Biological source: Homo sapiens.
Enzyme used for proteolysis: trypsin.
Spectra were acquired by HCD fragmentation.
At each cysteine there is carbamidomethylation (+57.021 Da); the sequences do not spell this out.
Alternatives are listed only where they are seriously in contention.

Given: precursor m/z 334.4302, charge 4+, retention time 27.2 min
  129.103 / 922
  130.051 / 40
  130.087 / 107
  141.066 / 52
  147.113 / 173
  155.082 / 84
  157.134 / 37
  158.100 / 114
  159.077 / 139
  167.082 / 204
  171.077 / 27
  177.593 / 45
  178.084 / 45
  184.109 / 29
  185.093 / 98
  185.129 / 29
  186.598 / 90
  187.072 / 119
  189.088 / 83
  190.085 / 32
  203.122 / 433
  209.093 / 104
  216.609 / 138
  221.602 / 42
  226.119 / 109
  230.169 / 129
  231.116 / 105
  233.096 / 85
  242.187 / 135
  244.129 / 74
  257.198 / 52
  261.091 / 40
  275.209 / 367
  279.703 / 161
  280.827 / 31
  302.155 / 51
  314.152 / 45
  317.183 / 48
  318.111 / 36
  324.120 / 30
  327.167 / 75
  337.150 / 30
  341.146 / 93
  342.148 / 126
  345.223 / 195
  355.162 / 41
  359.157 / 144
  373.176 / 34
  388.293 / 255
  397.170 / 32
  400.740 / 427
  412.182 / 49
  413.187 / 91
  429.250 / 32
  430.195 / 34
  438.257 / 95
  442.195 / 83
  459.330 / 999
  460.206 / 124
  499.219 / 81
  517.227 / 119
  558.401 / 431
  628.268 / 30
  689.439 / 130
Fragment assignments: 129.10 y1-18, 130.09 y1-17, 141.07 TG-18 internal, 147.11 y1, 157.13 AL-28 internal, 159.08 TG internal, 171.08 b3-18^2, 185.13 AL internal, 187.07 GE internal, 203.12 MV-28 internal, 221.60 b4-18^2, 226.12 b2-18, 230.17 y4^2, 231.12 MV internal, 233.10 EM-28 internal, 242.19 LK internal, 244.13 b2, 257.20 y2-18, 261.09 EM internal, 275.21 y2, 279.70 y5^2, 302.16 MVA internal, 318.11 GEM internal, 341.15 b3-18, 345.22 y6^2, 359.16 b3, 388.29 y3, 400.74 y7-18^2, 429.25 y8-18^2, 438.26 y8^2, 442.20 b4-18, 459.33 y4, 460.21 b4, 499.22 b5-18, 517.23 b5, 558.40 y5, 689.44 y6
Suggested sequence: DKDTGEMVALKK - secure, 99%
Elemental formula: C56H99N15O20S | Monoisotopic mass: 1333.6912 Da | Intensity explained: 79% | Source protein: Cyclin-dependent kinase 13 (CDK13, Q14004) | Residues: 724-735 | Protein's organism: Homo sapiens | Observed mass: 1333.692 Da | Stretches of unproven order: D1-K2